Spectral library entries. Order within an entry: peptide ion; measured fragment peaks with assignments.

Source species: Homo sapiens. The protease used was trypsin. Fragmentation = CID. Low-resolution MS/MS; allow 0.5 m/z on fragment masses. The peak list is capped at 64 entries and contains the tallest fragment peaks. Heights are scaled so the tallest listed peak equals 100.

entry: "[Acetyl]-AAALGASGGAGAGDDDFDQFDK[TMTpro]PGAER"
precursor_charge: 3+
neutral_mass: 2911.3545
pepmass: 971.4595
peaks:
- [369.16, 12.6, "b4"]
- [426.22, 28.1, "b5"]
- [481.32, 12.7, "y6++"]
- [497.21, 31.3, "b6"]
- [529.32, 99.7, "y5"]
- [530.29, 15.1, "y5 M+1"]
- [538.84, 13.7, "y7++"]
- [584.30, 17.7, "b7"]
- [612.31, 10.9, "y8++"]
- [623.32, 10.7, "b8-H2O"]
- [653.34, 12.0]
- [676.37, 8.3, "y9++"]
- [698.37, 29.5, "b9"]
- [733.87, 16.4, "y10++"]
- [769.43, 31.2, "b10"]
- [770.34, 9.4, "b10 M+1"]
- [807.44, 8.8, "y11++"]
- [826.37, 17.0, "b11"]
- [839.88, 8.3]
- [848.40, 11.2]
- [849.00, 29.9, "y23+++"]
- [878.49, 15.5]
- [879.45, 11.5]
- [896.41, 13.3]
- [897.38, 29.1, "b12"]
- [905.47, 11.4]
- [922.40, 15.7, "y13++"]
- [922.90, 9.6]
- [953.46, 24.6]
- [954.43, 14.7]
- [959.38, 9.7]
- [959.77, 9.1]
- [991.56, 8.9]
- [1008.43, 95.3, "y15++"]
- [1008.93, 73.9]
- [1009.47, 11.8]
- [1044.00, 35.7, "y16++"]
- [1044.46, 19.6]
- [1064.49, 9.0]
- [1072.47, 100.0, "y17++"]
- [1072.99, 70.2]
- [1073.60, 16.4]
- [1108.02, 18.9, "y18++"]
- [1108.64, 16.8]
- [1120.61, 13.3]
- [1136.48, 34.3, "y19++"]
- [1137.02, 29.8]
- [1165.00, 48.9, "y20++"]
- [1165.54, 35.4]
- [1166.10, 10.7]
- [1183.47, 19.2]
- [1183.98, 15.5]
- [1192.52, 40.6]
- [1193.02, 44.1, "b22++"]
- [1193.56, 10.2]
- [1208.56, 28.3, "y21++"]
- [1209.04, 22.5]
- [1243.98, 8.4]
- [1244.51, 9.2, "y22++"]
- [1263.59, 8.3, "y23-H2O++"]
- [1272.55, 27.6]
- [1273.07, 28.5, "y23++"]
- [1487.61, 8.3]
- [1836.71, 8.3, "b20"]
Match probability: 99%

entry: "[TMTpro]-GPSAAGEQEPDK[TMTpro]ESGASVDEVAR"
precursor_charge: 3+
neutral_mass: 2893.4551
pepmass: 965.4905
peaks:
- [362.24, 8.3, "b1"]
- [474.31, 42.2, "y4"]
- [475.32, 10.6, "y4 M+1"]
- [589.31, 7.4, "y5"]
- [617.38, 15.6, "b4"]
- [688.43, 23.1, "y6 or b5"]
- [775.37, 11.5, "y7"]
- [776.47, 79.7, "y12++"]
- [776.97, 52.1]
- [777.50, 15.4]
- [874.56, 26.9, "b7"]
- [875.55, 9.2, "b7 M+1"]
- [882.49, 49.4, "y14++"]
- [882.97, 40.8]
- [883.47, 22.2]
- [888.49, 10.0, "b12++"]
- [903.50, 10.9, "y9"]
- [947.66, 24.4]
- [948.54, 8.3]
- [953.00, 11.6]
- [953.46, 11.9, "b13++"]
- [990.54, 29.3, "y10"]
- [991.50, 12.5, "y10 M+1"]
- [1002.56, 23.1, "b8"]
- [1003.52, 9.0, "b8 M+1"]
- [1104.03, 10.0, "y18++ or b17++"]
- [1104.56, 11.8]
- [1119.59, 9.8, "y11"]
- [1131.62, 44.8, "b9"]
- [1132.56, 31.3, "b9 M+1"]
- [1139.55, 8.7, "y19++"]
- [1140.08, 9.8]
- [1211.13, 29.7, "b19++"]
- [1211.63, 39.3]
- [1212.17, 22.7]
- [1267.18, 7.5]
- [1267.63, 18.2]
- [1268.13, 10.0]
- [1333.16, 8.9]
- [1333.63, 20.2]
- [1334.26, 12.0]
- [1343.70, 39.4, "b11"]
- [1344.67, 30.8, "b11 M+1"]
- [1345.73, 8.8]
- [1359.69, 7.9]
- [1360.68, 11.8, "b22++"]
- [1361.20, 12.7]
- [1361.68, 18.3]
- [1362.20, 15.7]
- [1362.75, 8.3]
- [1367.72, 28.7]
- [1368.21, 37.3]
- [1368.74, 31.0]
- [1369.22, 25.8]
- [1369.71, 41.7]
- [1370.21, 67.6]
- [1370.69, 100.0]
- [1371.19, 72.9]
- [1371.77, 32.7]
- [1396.77, 7.4]
- [1551.87, 10.1, "y12"]
- [1552.87, 11.9, "y12 M+1"]
- [1763.98, 9.2, "y14"]
- [1764.94, 9.5, "y14 M+1"]
Match probability: 99%